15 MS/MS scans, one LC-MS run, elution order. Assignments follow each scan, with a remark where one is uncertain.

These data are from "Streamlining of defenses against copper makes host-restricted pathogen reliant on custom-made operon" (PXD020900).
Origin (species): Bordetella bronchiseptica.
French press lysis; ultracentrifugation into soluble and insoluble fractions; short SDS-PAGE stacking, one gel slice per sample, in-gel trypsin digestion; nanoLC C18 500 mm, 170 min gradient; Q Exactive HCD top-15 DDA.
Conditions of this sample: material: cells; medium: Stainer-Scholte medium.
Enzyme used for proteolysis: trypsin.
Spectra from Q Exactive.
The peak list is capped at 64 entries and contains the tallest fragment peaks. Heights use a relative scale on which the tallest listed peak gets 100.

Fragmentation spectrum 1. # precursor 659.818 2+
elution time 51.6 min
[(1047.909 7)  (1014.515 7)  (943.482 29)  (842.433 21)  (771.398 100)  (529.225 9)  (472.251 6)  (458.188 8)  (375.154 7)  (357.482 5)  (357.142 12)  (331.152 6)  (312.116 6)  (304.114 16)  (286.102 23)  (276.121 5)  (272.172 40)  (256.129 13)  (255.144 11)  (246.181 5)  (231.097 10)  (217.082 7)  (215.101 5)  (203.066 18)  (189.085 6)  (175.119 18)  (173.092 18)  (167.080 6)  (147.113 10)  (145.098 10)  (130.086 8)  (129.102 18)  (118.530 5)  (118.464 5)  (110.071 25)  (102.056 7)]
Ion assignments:
175.119: y1 +R
272.172: y2 +P
472.251: y4 +AE
771.398: y7 +PTT
842.433: y8 +A
943.482: y9 +T
1014.515: y10 +A
203.066: b2 +SD
304.114: b3 +T
375.154: b4 +A
255.144: y2-NH3
286.102: b3-H2O
357.142: b4-H2O
458.188: b5-H2O
529.225: b6-H2O
276.121: a3
145.098: int. TA-CO
173.092: int. TA
189.085: int. DT-CO
217.082: int. DT
102.056: imm. E
Putative IDs:
1. SDTATAPTTAEPR at M+1, probability 99%
Formula: C53H88N16O23 | Calculated mass: 1316.6208 Da

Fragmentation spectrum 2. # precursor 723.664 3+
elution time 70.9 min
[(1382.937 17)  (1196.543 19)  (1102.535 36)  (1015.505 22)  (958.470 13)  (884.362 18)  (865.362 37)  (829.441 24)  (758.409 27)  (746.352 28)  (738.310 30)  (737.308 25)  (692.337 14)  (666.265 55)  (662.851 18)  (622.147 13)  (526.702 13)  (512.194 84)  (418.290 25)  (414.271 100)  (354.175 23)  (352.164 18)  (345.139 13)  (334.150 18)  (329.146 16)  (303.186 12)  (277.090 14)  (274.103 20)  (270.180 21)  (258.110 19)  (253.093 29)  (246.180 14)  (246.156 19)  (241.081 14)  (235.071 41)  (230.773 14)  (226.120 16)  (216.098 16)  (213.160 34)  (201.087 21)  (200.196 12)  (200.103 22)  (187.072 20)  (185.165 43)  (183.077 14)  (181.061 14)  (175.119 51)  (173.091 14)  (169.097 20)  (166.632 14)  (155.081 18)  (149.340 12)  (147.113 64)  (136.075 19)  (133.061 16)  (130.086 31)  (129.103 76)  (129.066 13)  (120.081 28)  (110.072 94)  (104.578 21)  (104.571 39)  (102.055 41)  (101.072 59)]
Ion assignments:
147.113: y1 +K
246.180: y2 +V
414.271: y4 +PA
758.409: y7 +SQE
829.441: y8 +A
1015.505: y10 +GE
1102.535: y11 +S
253.093: b2 +HD
352.164: b3 +V
512.194: b4 +C[Carbamidomethyl]
666.265: b6 +PG
737.308: b7 +A
865.362: b8 +Q
129.103: y1-H2O
130.086: y1-NH3
334.150: b3-H2O
226.120: int. PGA
258.110: int. GEA
274.103: int. ESG
329.146: int. QAE
345.139: int. SQE
354.175: int. PGAQ
101.072: imm. Q
102.055: imm. E
110.072: imm. H
738.310: b7 M+1
Putative IDs:
1. HDVC[Carbamidomethyl]PGAQAESGEASQEPAVK at M+2, probability 99%
Formula: C88H139N27O35S | Calculated mass: 2165.9648 Da

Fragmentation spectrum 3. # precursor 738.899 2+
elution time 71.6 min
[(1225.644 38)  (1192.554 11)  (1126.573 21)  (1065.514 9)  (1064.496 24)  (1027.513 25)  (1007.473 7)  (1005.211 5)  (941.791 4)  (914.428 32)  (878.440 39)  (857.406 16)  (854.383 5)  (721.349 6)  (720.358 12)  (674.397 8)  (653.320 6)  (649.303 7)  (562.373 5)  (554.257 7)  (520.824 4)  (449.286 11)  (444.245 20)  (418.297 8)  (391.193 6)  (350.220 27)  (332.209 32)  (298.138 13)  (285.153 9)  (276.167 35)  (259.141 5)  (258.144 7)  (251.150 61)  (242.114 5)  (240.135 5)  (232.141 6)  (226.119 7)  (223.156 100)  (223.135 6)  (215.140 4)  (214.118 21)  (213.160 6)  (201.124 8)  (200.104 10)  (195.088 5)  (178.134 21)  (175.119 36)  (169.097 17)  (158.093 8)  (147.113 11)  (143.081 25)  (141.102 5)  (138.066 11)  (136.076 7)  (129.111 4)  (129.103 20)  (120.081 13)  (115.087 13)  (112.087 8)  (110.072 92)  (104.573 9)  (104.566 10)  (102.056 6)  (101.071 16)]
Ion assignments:
175.119: y1 +R
649.303: y6
720.358: y7 +A
857.406: y8 +H
914.428: y9 +G
1027.513: y10 +L
1126.573: y11 +V
1225.644: y12 +V
251.150: b2 +HI
350.220: b3 +V
449.286: b4 +V
562.373: b5 +L
158.093: y1-NH3
332.209: b3-H2O
223.156: a2
195.088: int. GH
213.160: int. IV
110.072: imm. H
112.087: imm. R-NH3
Putative IDs:
1. HIVVLGHASC[Carbamidomethyl]GGIR at M+1, probability 99%
Formula: C63H106N22O17S | Calculated mass: 1474.7827 Da

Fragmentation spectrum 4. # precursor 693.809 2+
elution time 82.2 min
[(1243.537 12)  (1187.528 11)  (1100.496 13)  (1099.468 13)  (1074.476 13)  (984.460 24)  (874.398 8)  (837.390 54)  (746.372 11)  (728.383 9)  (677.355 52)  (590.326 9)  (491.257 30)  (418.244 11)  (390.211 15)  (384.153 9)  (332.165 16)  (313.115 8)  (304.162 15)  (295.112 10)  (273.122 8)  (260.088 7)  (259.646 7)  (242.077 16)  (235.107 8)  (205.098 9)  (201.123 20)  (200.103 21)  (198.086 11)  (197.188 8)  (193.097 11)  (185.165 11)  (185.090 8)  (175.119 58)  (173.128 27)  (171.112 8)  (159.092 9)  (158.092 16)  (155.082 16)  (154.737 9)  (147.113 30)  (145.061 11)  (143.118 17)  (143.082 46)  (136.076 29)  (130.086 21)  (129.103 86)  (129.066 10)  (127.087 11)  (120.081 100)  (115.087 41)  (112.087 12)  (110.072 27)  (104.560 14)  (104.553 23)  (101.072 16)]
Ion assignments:
175.119: y1 +R
390.211: y4 +GGT
491.257: y5 +T
590.326: y6 +V
677.355: y7 +S
837.390: y8 +C[Carbamidomethyl]
984.460: y9 +F
1243.537: y12 +GSD
143.082: b2 +AA
200.103: b3 +G
158.092: y1-NH3
384.153: b5-H2O
115.087: a2
101.072: int. AG-CO
129.066: int. AG
145.061: int. GS
173.128: int. VT-CO
201.123: int. VT
242.077: int. GSD-H2O
260.088: int. GSD
112.087: imm. R-NH3
120.081: imm. F
Putative IDs:
1. AAGSDFC[Carbamidomethyl]SVTGGTR at M+1, probability 99%
Formula: C55H88N18O22S | Calculated mass: 1384.6041 Da

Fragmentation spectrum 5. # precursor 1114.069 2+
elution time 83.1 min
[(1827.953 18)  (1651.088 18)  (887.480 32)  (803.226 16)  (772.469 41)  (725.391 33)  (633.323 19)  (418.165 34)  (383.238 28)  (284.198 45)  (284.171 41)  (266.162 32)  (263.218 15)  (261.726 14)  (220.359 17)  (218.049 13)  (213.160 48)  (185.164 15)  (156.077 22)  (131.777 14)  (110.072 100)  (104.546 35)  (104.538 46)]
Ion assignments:
284.171: y2 +HK
383.238: y3 +V
725.391: y7
213.160: b2 +VI
284.198: b3 +A
266.162: y2-H2O
185.164: a2
110.072: imm. H
Putative IDs:
1. VIAVQDHTGTIHNDGGLDVHK at M+1, probability 90%
Formula: C95H152N30O32 | Calculated mass: 2225.1189 Da

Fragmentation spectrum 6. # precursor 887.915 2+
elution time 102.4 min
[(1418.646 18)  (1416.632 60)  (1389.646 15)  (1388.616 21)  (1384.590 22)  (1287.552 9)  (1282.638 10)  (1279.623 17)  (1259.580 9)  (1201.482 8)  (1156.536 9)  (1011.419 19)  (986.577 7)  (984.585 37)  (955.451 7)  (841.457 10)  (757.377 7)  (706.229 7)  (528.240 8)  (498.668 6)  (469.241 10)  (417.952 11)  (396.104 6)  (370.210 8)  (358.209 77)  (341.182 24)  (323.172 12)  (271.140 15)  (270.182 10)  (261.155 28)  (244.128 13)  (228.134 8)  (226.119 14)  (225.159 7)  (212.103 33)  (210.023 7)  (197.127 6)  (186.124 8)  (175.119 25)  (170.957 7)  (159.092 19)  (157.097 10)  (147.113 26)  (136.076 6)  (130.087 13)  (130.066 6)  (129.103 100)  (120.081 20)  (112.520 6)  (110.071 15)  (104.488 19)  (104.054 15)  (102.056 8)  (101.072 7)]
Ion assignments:
147.113: y1 +K
261.155: y2 +N
358.209: y3 +P
157.097: b2 +GV
270.182: b3 +I
1156.536: b10
1416.632: b12 +ME
130.087: y1-NH3
244.128: y2-NH3
341.182: y3-NH3
469.241: y4-H2O
129.103: a2
212.103: int. PN
102.056: imm. E
104.054: imm. M
159.092: imm. W
Putative IDs:
1. GVIWEGRDENMEPNK at M+1, probability 90%
Formula: C75H116N22O26S | Calculated mass: 1772.8152 Da

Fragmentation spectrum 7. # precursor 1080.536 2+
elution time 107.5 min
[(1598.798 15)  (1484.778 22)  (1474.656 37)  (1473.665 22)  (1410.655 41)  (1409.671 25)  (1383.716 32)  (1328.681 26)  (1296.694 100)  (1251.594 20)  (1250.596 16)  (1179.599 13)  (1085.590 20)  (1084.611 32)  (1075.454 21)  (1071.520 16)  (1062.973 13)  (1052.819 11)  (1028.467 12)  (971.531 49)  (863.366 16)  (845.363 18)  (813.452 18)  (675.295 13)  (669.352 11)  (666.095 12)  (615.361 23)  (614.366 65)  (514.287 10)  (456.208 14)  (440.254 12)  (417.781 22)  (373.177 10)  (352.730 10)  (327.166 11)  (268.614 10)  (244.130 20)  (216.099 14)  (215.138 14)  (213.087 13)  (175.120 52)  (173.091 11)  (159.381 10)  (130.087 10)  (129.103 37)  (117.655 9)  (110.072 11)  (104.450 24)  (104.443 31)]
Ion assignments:
175.120: y1 +R
614.366: y6
813.452: y8 +AQ
971.531: y10 +SA
1084.611: y11 +I
1296.694: y13 +PD
1383.716: y14 +S
1484.778: y15 +T
1598.798: y16 +N
244.130: b2 +KD
373.177: b3 +E
675.295: b6 +TSN
863.366: b8 +TS
1075.454: b10 +PD
456.208: b4-H2O
845.363: b8-H2O
1071.520: precursor-NH3²⁺
213.087: int. PD
216.099: int. NT
327.166: int. PASA
440.254: int. PASAL
Putative IDs:
1. KDETSNTSPDISAAQPASALR at M+1, probability 99%
Formula: C88H147N27O36 | Calculated mass: 2158.0502 Da

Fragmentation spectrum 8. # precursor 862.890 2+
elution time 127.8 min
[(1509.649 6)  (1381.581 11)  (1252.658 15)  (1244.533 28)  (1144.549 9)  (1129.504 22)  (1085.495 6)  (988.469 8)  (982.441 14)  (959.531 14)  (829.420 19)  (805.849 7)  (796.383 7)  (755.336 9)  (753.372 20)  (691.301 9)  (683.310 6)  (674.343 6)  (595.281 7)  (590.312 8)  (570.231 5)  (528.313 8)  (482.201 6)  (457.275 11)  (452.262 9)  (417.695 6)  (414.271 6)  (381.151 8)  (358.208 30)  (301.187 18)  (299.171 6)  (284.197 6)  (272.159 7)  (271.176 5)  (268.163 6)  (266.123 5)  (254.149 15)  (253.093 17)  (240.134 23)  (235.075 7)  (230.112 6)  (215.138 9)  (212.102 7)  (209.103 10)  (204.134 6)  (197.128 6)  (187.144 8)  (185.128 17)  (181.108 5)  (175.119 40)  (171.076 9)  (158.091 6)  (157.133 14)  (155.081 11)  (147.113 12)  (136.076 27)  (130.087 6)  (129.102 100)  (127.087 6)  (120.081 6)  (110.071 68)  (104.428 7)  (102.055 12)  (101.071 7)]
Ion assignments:
175.119: y1 +R
590.312: y5
753.372: y6 +Y
982.441: y8 +ND
1129.504: y9 +F
1244.533: y10 +D
1381.581: y11 +H
691.301: y11²⁺
1509.649: y13 +GA
755.336: y13²⁺
805.849: y14²⁺ +T
215.138: b2 +IT
272.159: b3 +G
595.281: b6 +AHD
158.091: y1-NH3
271.176: y2-NH3
197.128: b2-H2O
254.149: b3-H2O
187.144: a2
157.133: int. AL-CO
181.108: int. AH-CO
185.128: int. AL
209.103: int. AH
212.102: int. TGA-H2O
230.112: int. TGA
253.093: int. HD
266.123: int. GAH
381.151: int. GAHD
110.071: imm. H
120.081: imm. F
136.076: imm. Y
Putative IDs:
1. ITGAHDFNDYAC[Carbamidomethyl]ALR at M+1, probability 90%
Formula: C74H110N22O24S | Calculated mass: 1722.7784 Da

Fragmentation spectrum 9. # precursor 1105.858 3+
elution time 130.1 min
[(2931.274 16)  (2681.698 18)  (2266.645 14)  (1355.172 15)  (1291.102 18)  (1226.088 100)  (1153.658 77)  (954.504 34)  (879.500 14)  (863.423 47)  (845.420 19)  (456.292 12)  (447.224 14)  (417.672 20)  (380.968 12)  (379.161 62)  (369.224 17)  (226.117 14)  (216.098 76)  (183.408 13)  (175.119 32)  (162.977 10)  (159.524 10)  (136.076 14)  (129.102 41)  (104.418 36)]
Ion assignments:
175.119: y1 +R
369.224: y3 +PP
954.504: y8
216.098: b2 +TN
379.161: b3 +Y
863.423: b7
845.420: b7-H2O
226.117: int. QP
136.076: imm. Y
Putative IDs:
1. TNYLDKQPQASAPVAEQGC[Carbamidomethyl]WDATQERPPR at M+2, probability 60%

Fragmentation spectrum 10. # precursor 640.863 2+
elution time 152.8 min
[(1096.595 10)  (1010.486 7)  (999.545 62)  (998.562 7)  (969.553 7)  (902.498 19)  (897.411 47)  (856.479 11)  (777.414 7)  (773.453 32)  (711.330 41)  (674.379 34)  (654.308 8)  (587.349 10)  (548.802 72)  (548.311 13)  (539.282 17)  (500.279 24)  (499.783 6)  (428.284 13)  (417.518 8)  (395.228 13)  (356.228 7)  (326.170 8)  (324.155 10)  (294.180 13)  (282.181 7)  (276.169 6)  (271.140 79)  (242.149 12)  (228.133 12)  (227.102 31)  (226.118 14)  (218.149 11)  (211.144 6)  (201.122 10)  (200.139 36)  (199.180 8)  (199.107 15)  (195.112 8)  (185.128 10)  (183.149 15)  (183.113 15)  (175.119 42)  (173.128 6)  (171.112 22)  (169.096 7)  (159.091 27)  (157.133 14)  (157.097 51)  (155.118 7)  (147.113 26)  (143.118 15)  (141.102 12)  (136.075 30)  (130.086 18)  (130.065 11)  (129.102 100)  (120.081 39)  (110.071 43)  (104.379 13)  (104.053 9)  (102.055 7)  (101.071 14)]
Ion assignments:
175.119: y1 +R
587.349: y5
674.379: y6 +S
773.453: y7 +V
902.498: y8 +Q[Deamidated]
999.545: y9 +P
500.279: y9²⁺
1096.595: y10 +P
548.802: y10²⁺
185.128: b2 +LA
282.181: b3 +P
157.133: a2
324.155: int. PPQ[Deamidated]
326.170: int. PQ[Deamidated]V
102.055: imm. E
Putative IDs:
1. LAPPQ[Deamidated]VSAEVLR, probability 99%
Formula: C57H97N15O18 | Calculated mass: 1279.7136 Da

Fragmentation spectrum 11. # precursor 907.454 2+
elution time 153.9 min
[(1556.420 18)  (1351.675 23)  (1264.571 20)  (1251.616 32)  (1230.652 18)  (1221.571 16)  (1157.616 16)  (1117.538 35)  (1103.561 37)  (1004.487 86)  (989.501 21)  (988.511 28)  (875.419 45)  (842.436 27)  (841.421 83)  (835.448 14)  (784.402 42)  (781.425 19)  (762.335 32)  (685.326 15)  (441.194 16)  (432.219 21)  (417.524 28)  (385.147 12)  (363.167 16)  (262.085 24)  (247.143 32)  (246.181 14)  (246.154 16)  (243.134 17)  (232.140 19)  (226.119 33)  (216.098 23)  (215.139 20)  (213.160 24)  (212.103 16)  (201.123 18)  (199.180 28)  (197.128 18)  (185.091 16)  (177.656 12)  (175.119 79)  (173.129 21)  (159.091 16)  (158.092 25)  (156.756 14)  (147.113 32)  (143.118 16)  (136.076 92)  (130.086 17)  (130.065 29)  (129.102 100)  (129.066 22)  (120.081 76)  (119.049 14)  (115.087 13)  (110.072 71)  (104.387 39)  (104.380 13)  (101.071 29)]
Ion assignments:
175.119: y1 +R
246.154: y2 +A
784.402: y8
841.421: y9 +G
1004.487: y10 +Y
1103.561: y11 +V
1351.675: y13 +TF
247.143: b2 +VF
158.092: y1-NH3
212.103: int. GPG
363.167: int. FNT
101.071: imm. Q
120.081: imm. F
136.076: imm. Y
Putative IDs:
1. VFNTTFVYGPGGQQAAR at M+1, probability 90%
2. VFN[Deamidated]TTFVYGPGGQQAAR, probability 10%
Formula: C82H121N23O24 | Calculated mass: 1811.8955 Da

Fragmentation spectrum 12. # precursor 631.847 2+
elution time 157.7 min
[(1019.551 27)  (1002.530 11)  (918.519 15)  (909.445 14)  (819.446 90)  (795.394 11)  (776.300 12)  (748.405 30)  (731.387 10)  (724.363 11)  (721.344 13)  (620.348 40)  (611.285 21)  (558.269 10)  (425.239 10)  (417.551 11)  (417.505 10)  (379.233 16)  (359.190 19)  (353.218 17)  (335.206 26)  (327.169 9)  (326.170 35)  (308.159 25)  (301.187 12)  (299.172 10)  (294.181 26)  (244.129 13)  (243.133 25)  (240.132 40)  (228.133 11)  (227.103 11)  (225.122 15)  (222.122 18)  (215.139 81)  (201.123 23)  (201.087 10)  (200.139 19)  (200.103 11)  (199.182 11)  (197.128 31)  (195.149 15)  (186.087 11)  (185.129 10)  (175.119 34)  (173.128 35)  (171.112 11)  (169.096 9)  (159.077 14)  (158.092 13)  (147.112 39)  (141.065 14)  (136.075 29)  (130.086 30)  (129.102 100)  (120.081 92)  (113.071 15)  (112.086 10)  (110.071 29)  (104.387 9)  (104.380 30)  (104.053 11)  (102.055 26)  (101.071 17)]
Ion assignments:
175.119: y1 +R
620.348: y5
748.405: y6 +Q
819.446: y7 +A
918.519: y8 +V
1019.551: y9 +T
243.133: b2 +EL
158.092: y1-NH3
731.387: y6-NH3
1002.530: y9-NH3
225.122: b2-H2O
326.170: b3-H2O
425.239: b4-H2O
102.055: a1
215.139: a2
299.172: int. VAQ
101.071: imm. Q
112.086: imm. R-NH3
120.081: imm. F
Putative IDs:
1. ELTVAQGFLQR at M+1, probability 99%
Formula: C56H92N16O17 | Calculated mass: 1260.6826 Da

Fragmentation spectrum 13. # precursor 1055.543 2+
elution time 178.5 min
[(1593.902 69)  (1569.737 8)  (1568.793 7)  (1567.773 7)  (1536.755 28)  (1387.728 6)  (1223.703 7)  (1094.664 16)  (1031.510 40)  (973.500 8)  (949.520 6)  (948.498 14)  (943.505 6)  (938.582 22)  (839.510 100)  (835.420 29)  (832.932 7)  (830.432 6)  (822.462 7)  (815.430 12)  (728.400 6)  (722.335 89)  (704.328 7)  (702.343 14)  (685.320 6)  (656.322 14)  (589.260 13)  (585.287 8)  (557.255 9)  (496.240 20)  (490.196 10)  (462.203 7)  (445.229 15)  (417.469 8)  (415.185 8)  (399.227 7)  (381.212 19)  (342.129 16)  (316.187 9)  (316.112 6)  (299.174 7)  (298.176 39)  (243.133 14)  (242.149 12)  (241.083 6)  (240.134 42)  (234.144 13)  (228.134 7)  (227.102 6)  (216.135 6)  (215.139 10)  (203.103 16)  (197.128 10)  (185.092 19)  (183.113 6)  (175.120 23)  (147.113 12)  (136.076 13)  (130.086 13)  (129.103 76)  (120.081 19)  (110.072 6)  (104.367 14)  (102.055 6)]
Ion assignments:
147.113: y1 +K
234.144: y2 +S
381.212: y3 +F
496.240: y4 +D
722.335: y6 +PE
835.420: y7 +L
948.498: y8 +I
1536.755: y13
832.932: y14²⁺ +K
203.103: b2 +TT
316.187: b3 +L
445.229: b4 +E
129.103: y1-H2O
130.086: y1-NH3
216.135: y2-H2O
704.328: y6-H2O
185.092: b2-H2O
298.176: b3-H2O
342.129: int. PED
490.196: int. PDNY
589.260: int. PDNYV
702.343: int. PDNYVI
102.055: imm. E
120.081: imm. F
136.076: imm. Y
Putative IDs:
1. TTLEKPDNYVILPEDFSK at M+1, probability 99%
Formula: C96H149N21O32 | Calculated mass: 2108.0678 Da

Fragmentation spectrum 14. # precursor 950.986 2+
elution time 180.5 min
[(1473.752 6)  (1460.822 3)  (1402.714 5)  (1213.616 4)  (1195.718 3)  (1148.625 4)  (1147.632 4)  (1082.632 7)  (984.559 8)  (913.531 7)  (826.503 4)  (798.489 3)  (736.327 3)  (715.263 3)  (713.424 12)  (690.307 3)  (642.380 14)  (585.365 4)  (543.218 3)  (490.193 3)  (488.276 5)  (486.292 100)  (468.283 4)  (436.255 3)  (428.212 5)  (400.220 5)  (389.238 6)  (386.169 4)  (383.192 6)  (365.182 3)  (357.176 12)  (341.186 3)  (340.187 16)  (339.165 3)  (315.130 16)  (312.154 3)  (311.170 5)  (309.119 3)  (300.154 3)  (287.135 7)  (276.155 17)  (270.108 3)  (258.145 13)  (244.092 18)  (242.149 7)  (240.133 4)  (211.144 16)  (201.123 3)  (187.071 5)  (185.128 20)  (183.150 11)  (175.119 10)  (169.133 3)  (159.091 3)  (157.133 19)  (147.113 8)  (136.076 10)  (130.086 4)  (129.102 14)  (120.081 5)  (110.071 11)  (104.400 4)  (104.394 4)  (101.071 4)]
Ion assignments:
147.113: y1 +K
276.155: y2 +E
389.238: y3 +L
486.292: y4 +P
585.365: y5 +V
642.380: y6 +G
713.424: y7 +A
826.503: y8 +L
913.531: y9 +S
1147.632: y11 +YA
1402.714: y14 +D[Dehydrated]GT
1473.752: y15 +A
185.128: b2 +LA
242.149: b3 +G
357.176: b4 +D
428.212: b5 +A
129.102: y1-H2O
130.086: y1-NH3
258.145: y2-H2O
468.283: y4-H2O
339.165: b4-H2O
736.327: b9-H2O
157.133: a2
400.220: a5
183.150: int. PL-CO
187.071: int. DA
201.123: int. SL
211.144: int. PL
244.092: int. AGD
315.130: int. AGDA
340.187: int. PLE
136.076: imm. Y
Putative IDs:
1. LAGDAAD[Dehydrated]GTYASLAGVPLEK, probability 75%
2. LAGDAADGT[Dehydrated]YASLAGVPLEK, probability 10%

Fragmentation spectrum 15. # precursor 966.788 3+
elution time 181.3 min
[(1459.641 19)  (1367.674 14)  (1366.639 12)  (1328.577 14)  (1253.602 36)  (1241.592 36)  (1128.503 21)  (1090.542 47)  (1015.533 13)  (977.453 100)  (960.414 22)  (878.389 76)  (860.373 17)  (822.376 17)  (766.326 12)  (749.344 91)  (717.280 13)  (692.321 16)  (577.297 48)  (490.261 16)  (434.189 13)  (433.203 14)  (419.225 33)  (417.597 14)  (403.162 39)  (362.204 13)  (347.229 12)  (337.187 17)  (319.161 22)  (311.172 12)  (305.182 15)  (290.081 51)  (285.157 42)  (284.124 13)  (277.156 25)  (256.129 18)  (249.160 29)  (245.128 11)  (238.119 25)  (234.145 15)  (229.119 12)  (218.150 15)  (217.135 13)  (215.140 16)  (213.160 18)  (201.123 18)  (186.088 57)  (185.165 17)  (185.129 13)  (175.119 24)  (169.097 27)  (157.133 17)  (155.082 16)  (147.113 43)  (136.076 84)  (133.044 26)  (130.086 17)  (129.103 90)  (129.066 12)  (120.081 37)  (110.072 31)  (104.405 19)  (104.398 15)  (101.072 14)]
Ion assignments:
147.113: y1 +K
218.150: y2 +A
305.182: y3 +S
362.204: y4 +G
419.225: y5 +G
490.261: y6 +A
577.297: y7 +S
692.321: y8 +D
749.344: y9 +G
878.389: y10 +E
977.453: y11 +V
1090.542: y12 +I
1253.602: y13 +Y
185.129: b2 +LA
960.414: b8
1128.503: b10 +PA
1241.592: b11 +L
822.376: b14²⁺ +C[Carbamidomethyl]EL
129.103: y1-H2O
130.086: y1-NH3
201.123: y2-NH3
860.373: y10-H2O
157.133: a2
129.066: int. AG
169.097: int. PA
185.165: int. IV-CO
186.088: int. AGG
213.160: int. IV
229.119: int. VE
249.160: int. LY-CO
277.156: int. LY
284.124: int. DPA
290.081: int. C[Carbamidomethyl]E
101.072: imm. Q
133.044: imm. C(cam)
136.076: imm. Y
Putative IDs:
1. LADC[Carbamidomethyl]QEKDPALC[Carbamidomethyl]ELYIVEGDSAGGSAK at M+2, probability 99%
Formula: C121H194N32O46S2 | Calculated mass: 2895.3266 Da